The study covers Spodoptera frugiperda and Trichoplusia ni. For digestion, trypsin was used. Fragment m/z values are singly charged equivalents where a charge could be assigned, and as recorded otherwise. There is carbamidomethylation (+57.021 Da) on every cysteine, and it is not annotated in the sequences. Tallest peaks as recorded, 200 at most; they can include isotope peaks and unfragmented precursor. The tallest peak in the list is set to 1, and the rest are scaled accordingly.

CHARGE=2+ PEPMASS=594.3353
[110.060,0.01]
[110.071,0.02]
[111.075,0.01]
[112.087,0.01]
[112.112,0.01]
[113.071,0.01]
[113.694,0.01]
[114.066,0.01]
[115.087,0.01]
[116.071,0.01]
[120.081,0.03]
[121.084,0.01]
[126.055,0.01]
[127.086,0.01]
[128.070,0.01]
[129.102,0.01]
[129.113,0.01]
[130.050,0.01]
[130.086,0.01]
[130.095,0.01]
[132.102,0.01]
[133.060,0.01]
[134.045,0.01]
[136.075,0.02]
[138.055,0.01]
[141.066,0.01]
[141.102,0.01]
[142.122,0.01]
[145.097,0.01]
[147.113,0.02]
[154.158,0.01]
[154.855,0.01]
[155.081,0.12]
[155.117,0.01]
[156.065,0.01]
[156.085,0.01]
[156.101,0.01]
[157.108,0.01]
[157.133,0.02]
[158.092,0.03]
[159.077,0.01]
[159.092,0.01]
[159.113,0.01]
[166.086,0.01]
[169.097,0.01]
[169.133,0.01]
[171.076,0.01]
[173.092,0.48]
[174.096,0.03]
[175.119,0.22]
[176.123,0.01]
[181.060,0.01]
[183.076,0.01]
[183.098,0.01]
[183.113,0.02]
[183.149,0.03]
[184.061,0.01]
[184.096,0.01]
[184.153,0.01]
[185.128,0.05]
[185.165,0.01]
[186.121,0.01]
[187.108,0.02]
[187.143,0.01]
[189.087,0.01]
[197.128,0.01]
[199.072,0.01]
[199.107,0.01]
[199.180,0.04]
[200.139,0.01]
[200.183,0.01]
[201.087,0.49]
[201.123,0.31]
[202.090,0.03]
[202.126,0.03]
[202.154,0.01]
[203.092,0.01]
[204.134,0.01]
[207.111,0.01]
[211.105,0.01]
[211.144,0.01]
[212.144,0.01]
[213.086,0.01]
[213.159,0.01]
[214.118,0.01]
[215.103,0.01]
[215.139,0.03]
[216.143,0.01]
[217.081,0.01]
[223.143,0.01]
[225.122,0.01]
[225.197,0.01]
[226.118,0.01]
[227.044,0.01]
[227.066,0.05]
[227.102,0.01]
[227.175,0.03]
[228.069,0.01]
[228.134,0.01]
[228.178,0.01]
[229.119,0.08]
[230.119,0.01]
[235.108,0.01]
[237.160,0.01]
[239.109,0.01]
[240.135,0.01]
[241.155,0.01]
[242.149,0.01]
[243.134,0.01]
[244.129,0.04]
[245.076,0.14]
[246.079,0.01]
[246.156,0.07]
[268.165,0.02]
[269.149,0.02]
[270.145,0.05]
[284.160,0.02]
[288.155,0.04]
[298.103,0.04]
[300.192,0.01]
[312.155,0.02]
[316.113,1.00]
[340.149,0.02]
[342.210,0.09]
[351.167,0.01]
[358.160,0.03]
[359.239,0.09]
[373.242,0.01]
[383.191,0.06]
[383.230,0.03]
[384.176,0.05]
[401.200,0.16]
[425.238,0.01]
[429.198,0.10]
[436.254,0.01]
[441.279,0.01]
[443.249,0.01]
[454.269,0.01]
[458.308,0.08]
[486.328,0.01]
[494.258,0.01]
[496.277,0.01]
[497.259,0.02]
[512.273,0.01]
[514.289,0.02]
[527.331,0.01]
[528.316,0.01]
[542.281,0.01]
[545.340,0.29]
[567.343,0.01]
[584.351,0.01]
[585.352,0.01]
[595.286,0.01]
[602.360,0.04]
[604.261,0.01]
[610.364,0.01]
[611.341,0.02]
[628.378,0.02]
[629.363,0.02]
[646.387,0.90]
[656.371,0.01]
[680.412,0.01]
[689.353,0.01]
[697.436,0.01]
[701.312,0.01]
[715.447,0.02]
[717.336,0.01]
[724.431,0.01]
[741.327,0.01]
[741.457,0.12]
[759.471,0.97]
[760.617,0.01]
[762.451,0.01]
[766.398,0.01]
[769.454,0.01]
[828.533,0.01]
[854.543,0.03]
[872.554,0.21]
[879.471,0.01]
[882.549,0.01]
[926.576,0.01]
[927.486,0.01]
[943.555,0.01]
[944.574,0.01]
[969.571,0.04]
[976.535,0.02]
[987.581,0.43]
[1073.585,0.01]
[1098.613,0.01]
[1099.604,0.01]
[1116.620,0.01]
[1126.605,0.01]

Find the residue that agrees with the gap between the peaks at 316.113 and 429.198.
Spacing 113.085 -> leucine or isoleucine (L/I), residue mass 113.084.

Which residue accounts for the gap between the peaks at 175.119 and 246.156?
Subtraction gives 71.037, which matches the residue mass of alanine (A) (71.037).

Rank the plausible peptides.
#1 AEDILTSVLAR (prob. 0.99)

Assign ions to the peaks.
ion	m/z
b3	316.113
y7	759.471
y6	646.387
b2	201.087
a2	173.092
y9	987.581
int DI-CO	201.123
y5	545.340
y1	175.119
y8	872.554
a4	401.200
int ED	245.076
y7-H2O	741.457
b4	429.198
y3	359.239
y3-NH3	342.210
y4	458.308
int DI	229.119
y2	246.156
int ED-H2O	227.066
int LA	185.128
int TSV-H2O	270.145
y9-H2O	969.571
b3-H2O	298.103
int IL-CO	199.180
int TSV	288.155
b2 13C	202.090
a2 13C	174.096
y1-NH3	158.092
int LT	215.139
int DI-CO 13C	202.126
y8-H2O	854.543
int IL	227.175
int EDI	358.160
y6-H2O	628.378
int EDI-H2O	340.149
y6-NH3	629.363
int SV	187.108
int LA-CO	157.133
a5	514.289
y4-NH3	441.279
int VL	213.159
int SVL	300.192
y1-H2O	157.108
imm(R-NH3)	112.087
y5-NH3	528.316
int ED 13C	246.079
int LT-H2O	197.128
int LT-CO	187.143
int DILT	443.249
y1 13C	176.123
b5	542.281
int TS	189.087
int SV-H2O	169.097
int VL-CO	185.165
y10-H2O	1098.613
int SV-CO	159.113
int ED-CO	217.081
y5-H2O	527.331
imm(R)	129.113
y10	1116.620
b2-H2O	183.076
int TS-H2O	171.076
int LT 13C	216.143
b2 13C2	203.092
int ED-H2O 13C	228.069
int IL 13C	228.178
int IL-CO 13C	200.183

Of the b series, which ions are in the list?
b2, b3, b4 and b5.

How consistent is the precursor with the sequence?
Taking 594.3352 as the calculated m/z, the error equals +0.2 ppm.